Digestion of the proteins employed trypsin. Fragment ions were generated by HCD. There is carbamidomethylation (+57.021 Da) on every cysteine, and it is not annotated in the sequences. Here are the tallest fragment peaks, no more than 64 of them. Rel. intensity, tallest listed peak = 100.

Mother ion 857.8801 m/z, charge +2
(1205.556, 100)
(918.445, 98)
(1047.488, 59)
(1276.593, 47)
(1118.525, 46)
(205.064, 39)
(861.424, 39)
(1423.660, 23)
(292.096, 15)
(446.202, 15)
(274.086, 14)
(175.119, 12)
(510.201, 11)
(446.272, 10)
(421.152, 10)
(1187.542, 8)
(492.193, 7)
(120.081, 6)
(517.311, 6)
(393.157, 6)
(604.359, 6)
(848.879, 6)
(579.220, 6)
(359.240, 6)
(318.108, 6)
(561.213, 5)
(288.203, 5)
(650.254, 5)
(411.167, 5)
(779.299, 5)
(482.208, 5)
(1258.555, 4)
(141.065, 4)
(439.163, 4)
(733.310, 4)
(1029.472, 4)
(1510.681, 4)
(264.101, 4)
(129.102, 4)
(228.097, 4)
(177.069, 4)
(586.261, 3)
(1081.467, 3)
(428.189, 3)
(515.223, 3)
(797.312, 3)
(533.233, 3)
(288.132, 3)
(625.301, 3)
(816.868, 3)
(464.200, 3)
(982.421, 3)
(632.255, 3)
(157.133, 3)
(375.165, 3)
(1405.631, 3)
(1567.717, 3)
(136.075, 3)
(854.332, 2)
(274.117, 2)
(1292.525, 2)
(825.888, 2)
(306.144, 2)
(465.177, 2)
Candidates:
* M[+15.9949]GSFASAEGPCSASALR (confidence 0.99)
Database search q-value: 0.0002
Residues whose order the peaks leave open: P10-S12
Labelled peaks:
ion	m/z
y1	175.119
y2	288.203
y3	359.240
y4	446.272
y5	517.311
y8	861.424
y9	918.445
y10	1047.488
y11	1118.525
y12	1205.556
y13	1276.593
y14	1423.660
y15	1510.681
y16	1567.717
b2	205.064
b3	292.096
b4	439.163
b5	510.201
b8	797.312
b9	854.332
y10-18	1029.472
y12-18	1187.542
b2-64	141.065
b3-64	228.097
b3-18	274.086
b4-64	375.165
b4-18	421.152
b5-64	446.202
b5-18	492.193
b6-64	533.233
b6-18	579.220
b7-18	650.254
b8-64	733.310
b8-18	779.299
b14-64	1292.525
a2	177.069
a3	264.101
a4	411.167
a5	482.208
prec-18(2+)	848.879
internal SFA-18	288.132
internal SFA	306.144
imm F	120.081